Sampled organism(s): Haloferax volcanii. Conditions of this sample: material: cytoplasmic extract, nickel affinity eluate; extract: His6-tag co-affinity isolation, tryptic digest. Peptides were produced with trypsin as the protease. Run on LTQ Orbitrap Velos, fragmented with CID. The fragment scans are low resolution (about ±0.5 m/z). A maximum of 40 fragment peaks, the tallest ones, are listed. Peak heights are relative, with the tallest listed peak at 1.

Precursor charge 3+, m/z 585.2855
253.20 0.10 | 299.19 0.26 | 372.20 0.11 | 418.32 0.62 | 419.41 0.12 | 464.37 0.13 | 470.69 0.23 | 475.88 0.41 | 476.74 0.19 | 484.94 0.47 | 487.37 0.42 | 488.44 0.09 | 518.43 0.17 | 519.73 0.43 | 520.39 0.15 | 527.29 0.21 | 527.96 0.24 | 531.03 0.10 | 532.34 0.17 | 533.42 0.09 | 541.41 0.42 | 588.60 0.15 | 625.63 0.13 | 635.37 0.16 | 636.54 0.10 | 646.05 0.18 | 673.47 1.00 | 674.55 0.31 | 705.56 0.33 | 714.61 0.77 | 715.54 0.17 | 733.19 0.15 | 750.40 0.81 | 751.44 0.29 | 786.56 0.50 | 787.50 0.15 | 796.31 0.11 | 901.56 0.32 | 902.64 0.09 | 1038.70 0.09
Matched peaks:
y6	673.47
y12++	714.61
y7	786.56
b7++	484.94
y9++	519.73
b8++	541.41
y4	487.37
b7-H2O++	475.88
y8	901.56
y6 iso1	674.55
a2	299.19
y11++	646.05
b8-H2O++	532.34
y10++	588.60
y7 iso1	787.50
b3	464.37
y13++	796.31
y13+++	531.03
y8 iso1	902.64
y4 iso1	488.44
y9	1038.70
Possible sequences: {"YYHDHHDISVVNVR": "high, 99%"}
PTMs: none
Chemical formula: C78H112N24O23
Monoisotopic mass: 1752.8332 Da
Share of listed intensity explained: 60%
Order not shown by the fragments: S9-V10, V11-R14